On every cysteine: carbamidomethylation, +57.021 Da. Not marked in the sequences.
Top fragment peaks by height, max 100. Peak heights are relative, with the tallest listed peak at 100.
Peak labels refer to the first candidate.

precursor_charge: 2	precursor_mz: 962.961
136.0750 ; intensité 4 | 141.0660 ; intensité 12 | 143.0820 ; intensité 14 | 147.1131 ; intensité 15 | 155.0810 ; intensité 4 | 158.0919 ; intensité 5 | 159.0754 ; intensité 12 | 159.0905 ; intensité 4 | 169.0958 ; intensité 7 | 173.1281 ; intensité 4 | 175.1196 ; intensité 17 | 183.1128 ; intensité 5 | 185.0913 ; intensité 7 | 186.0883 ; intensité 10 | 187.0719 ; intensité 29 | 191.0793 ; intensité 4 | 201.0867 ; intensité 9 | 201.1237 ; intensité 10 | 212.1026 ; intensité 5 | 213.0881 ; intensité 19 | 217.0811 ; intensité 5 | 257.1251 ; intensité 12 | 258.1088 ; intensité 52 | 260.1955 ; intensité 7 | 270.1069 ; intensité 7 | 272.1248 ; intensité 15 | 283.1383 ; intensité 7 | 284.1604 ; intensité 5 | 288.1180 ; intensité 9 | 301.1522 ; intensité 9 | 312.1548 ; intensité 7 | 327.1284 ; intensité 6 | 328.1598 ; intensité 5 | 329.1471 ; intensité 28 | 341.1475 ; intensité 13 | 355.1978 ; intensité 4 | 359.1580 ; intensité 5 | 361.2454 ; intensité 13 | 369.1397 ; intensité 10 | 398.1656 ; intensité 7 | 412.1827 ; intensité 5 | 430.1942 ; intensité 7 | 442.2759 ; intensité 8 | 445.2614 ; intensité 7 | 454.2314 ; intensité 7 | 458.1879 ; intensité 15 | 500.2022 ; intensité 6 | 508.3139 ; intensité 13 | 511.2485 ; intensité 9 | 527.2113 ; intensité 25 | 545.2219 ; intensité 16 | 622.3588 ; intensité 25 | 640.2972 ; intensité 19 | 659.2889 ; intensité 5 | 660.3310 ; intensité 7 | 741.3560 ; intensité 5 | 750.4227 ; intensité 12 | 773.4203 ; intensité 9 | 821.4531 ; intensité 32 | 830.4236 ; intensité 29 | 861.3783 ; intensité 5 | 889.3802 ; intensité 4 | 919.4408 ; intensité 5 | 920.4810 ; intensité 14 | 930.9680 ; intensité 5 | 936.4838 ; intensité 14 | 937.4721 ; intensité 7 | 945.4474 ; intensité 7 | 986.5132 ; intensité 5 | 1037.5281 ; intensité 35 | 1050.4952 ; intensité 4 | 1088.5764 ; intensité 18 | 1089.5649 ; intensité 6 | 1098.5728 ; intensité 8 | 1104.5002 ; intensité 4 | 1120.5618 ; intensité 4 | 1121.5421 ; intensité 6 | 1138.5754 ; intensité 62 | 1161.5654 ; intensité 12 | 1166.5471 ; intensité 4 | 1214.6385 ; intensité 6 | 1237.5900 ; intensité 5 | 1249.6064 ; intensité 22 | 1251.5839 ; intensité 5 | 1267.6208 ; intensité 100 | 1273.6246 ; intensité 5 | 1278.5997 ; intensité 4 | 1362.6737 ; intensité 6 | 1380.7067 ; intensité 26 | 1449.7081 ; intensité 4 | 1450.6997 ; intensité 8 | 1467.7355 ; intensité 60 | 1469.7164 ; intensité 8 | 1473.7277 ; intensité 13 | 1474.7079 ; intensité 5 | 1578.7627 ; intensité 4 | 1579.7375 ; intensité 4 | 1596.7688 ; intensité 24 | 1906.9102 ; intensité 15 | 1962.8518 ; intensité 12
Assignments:
1267.6208,y11+
1138.5754,y10+
1467.7355,y13+
258.1088,b3+
1037.5281,y9+
821.4531,y7+
187.0719,b2+
329.1471,b4+
1380.7067,y12+
622.3588,y5+
527.2113,b6-H2O+
1596.7688,y14+
1249.6064,y11-H2O+
640.2972,b7-H2O+
545.2219,b6+
458.1879,b5+
147.1131,y1+
272.1248,int(AAE)
936.4838,y8+
143.0820,int(AA)
361.2454,y3+
508.3139,y4+
159.0754,a2+
750.4227,y6+
201.1237,int(SI)
201.0867,int(AE)
301.1522,a4+
288.1180,int(AES)
1450.6997,y13-NH3+
430.1942,a5+
260.1955,y2+
270.1069,int(AES-H2O)
1121.5421,y10-NH3+
359.1580,int(AAES)
217.0811,int(ES)
183.1128,int(SI-H2O)
1578.7627,y14-H2O+
173.1281,int(SI-CO)
1120.5618,y10-H2O+
Possible sequences:
- N[+0.9840]AAAESIETTDAQNFTIK | very high, 98%
Modified residues: deamidation on N1
Chemical formula: C81H129N21O33
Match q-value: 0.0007
From protein: Oligopeptide-binding protein OppA (oppA2, A0ABY3YZP0)
Position in protein: 81-98
Protein's organism: Streptomyces rimosus
Precursor neutral mass: 1923.907 Da
Order not shown by the fragments: N1-A2

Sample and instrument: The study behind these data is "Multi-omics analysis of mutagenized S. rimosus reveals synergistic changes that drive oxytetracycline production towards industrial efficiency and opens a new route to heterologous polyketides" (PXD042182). Organism(s): Streptomyces rimosus subsp. rimosus. Experimental condition: material: cells. The digesting enzyme was trypsin. The experiment used Q Exactive HF as its mass spectrometer. Fragment m/z values are singly charged equivalents where a charge could be assigned, and as recorded otherwise.